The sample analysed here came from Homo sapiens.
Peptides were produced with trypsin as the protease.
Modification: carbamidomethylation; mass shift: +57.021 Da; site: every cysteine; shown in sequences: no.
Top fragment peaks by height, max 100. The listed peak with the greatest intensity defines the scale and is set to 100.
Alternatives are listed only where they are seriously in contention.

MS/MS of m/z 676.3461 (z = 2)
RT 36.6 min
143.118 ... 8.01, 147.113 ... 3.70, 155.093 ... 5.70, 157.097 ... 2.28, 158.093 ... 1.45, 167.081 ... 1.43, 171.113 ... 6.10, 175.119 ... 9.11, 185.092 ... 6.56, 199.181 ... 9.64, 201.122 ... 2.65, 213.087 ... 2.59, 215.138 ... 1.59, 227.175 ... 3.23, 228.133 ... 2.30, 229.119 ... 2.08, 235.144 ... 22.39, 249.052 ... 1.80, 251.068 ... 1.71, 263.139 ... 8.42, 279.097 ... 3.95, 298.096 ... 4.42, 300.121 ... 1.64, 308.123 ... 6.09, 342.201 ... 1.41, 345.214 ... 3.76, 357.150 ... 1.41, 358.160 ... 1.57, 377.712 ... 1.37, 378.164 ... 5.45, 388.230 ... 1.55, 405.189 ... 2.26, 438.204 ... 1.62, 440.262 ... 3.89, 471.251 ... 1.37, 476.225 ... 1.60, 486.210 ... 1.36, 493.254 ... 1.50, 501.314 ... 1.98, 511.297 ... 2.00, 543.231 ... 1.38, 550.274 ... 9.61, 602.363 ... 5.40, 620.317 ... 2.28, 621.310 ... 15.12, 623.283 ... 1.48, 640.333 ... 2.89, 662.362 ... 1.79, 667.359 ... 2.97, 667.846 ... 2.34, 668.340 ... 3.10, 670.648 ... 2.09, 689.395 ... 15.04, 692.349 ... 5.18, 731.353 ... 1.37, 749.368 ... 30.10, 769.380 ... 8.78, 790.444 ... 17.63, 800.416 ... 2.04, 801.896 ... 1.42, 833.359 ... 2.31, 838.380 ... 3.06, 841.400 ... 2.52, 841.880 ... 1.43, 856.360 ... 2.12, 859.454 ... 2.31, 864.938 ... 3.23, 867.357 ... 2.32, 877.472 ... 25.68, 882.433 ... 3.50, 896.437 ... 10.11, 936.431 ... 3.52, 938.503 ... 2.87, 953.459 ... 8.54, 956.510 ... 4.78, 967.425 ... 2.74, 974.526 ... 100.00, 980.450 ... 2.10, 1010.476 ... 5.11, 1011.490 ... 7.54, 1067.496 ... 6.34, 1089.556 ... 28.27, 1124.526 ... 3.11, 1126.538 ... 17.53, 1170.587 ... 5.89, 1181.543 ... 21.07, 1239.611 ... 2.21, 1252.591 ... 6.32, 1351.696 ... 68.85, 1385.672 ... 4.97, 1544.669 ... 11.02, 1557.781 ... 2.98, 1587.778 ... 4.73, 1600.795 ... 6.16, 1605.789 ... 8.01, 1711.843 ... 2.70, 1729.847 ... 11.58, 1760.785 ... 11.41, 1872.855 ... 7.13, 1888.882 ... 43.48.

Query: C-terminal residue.
R, that is, arginine.

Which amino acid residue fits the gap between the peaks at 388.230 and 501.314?
Gap of 113.084 observed, consistent with residue mass 113.084 for leucine or isoleucine (L/I).

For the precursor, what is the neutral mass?
1350.678 Da = 2 × (m/z − 1.00728).

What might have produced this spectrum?
VYDPSTSTLNVR
Probability correct: 99%

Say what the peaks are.
y1-NH3 = 158.093; y1 = 175.119; a2 = 235.144; b2 = 263.139; DPS internal = 300.121; b3 = 378.164; y3 = 388.230; y4 = 501.314; y5 = 602.363; y6 = 689.395; y7 = 790.444; b8-H2O = 833.359; y8 = 877.472; y9-H2O = 956.510; y9 = 974.526; y10 = 1089.556
Probable co-eluting peptide: HCELCRPFFYRDPTK/3 at m/z 675.99, with y1 = 147.113; b2 = 298.096; y3 = 345.214; b6 = 856.360; y9 = 1170.587; y14 = 1888.882